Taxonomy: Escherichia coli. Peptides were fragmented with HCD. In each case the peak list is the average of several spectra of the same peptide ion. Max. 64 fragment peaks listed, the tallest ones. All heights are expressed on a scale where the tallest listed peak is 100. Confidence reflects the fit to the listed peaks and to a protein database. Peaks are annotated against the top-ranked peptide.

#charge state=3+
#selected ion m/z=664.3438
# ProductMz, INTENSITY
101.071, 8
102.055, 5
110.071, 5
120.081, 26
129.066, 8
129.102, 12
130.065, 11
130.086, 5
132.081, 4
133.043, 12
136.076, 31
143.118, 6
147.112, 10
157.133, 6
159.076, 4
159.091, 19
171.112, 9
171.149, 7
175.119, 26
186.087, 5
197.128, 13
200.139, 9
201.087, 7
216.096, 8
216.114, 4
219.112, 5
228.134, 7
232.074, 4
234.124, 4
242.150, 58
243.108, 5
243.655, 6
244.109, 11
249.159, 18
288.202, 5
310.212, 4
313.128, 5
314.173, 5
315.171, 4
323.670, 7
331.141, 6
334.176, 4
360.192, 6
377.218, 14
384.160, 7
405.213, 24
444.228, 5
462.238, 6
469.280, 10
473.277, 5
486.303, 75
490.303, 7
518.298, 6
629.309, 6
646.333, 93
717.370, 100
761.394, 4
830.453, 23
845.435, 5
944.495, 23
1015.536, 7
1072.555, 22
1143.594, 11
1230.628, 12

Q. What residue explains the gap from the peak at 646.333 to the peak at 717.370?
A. The difference is 71.037, which corresponds to alanine (A), residue mass 71.037.

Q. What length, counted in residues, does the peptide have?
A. Peptide length = 19 residues.

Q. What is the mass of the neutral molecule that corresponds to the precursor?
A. 1990.010 Da; that is (m/z − 1.00728) times 3.

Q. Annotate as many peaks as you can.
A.
175.12	y1 +R
288.20	y2 +I
486.30	y4 +PT
243.66	y4++
646.33	y5 +C(cam)
323.67	y5++
717.37	y6 +A
830.45	y7 +L
944.50	y8 +N
1015.54	y9 +A
1072.56	y10 +G
1143.59	y11 +A
1230.63	y12 +S
129.07	b2 +GA
242.15	b3 +L
405.21	b4 +Y
518.30	b5 +I
761.39	b7 +GW
469.28	y4-NH3
629.31	y5-NH3
101.07	a2
377.22	a4
490.30	a5
143.12	internal-IG-CO
159.08	internal-SA
171.11	internal-IG
186.09	internal-AN
200.14	internal-NL-CO
216.10	internal-SAG
216.11	internal-GW-CO
228.13	internal-NL
232.07	internal-AC(cam)
243.11	internal-GAN
244.11	internal-GW
313.13	internal-GWS-H2O
331.14	internal-GWS
334.18	internal-YIG
444.23	internal-IGWS
133.04	C(cam) immonium
136.08	Y immonium
159.09	W immonium

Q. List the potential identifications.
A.
1. GALYIGWSAGANLAC(cam)PTIR (confidence 0.99)

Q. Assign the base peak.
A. That peak, m/z 717.370, is y6: the last 6 residues (ACPTIR), charge 1+.